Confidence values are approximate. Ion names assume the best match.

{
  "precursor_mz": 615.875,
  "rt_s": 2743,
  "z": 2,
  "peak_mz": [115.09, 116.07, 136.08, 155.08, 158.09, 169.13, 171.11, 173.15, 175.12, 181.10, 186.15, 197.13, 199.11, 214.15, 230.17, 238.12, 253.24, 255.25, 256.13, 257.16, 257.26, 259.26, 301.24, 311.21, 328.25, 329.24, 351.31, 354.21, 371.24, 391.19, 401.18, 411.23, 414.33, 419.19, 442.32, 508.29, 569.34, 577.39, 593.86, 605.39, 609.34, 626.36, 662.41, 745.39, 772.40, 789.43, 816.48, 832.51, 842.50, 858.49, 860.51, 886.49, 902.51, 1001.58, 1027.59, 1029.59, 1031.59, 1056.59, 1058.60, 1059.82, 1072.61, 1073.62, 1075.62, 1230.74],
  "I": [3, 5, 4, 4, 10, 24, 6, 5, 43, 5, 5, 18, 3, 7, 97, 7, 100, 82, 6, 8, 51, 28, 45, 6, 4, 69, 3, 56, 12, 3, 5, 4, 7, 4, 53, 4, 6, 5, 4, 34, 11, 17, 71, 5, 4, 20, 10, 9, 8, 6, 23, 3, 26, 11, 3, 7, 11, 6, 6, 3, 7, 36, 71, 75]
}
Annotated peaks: 175.12 is y1 +R | 371.24 is y3 +PV | 569.34 is y5 +PT | 626.36 is y6 +G | 789.43 is y7 +Y | 902.51 is y8 +L | 329.24 is b1 +(tmt)-V | 442.32 is b2 +L | 605.39 is b3 +Y | 662.41 is b4 +G | 860.51 is b6 +PT | 158.09 is y1-NH3 | 257.16 is y2-NH3 | 354.21 is y3-NH3 | 609.34 is y6-NH3 | 772.40 is y7-NH3 | 842.50 is b6-H2O | 301.24 is a1 | 414.33 is a2 | 577.39 is a3 | 832.51 is a6 | 1230.74 is prec | 155.08 is int. GP | 169.13 is int. PV-CO | 171.11 is int. PT-CO | 181.10 is int. PT-H2O | 197.13 is int. PV | 199.11 is int. PT | 238.12 is int. GPT-H2O | 256.13 is int. GPT | 419.19 is int. YGPT | 136.08 is Y immonium | 230.17 is whole tag
Possible sequences:
- (tmt)-VLYGPTPVR (99%)
Modified residues: a TMT 6/10/11-plex tag on the N-terminus
Calculated monoisotopic mass: 1229.7335 Da
Backbone bonds with an ion: 6 of 8
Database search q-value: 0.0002
Order not shown by the fragments: P5-T6, P7-V8

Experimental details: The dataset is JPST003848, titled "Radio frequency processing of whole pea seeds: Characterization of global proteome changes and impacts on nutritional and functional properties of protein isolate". Origin (species): Lathyrus oleraceus subsp. oleraceus. Sample details: material: seed protein isolate. Cleaved with trypsin. The experiment used Q Exactive as its mass spectrometer.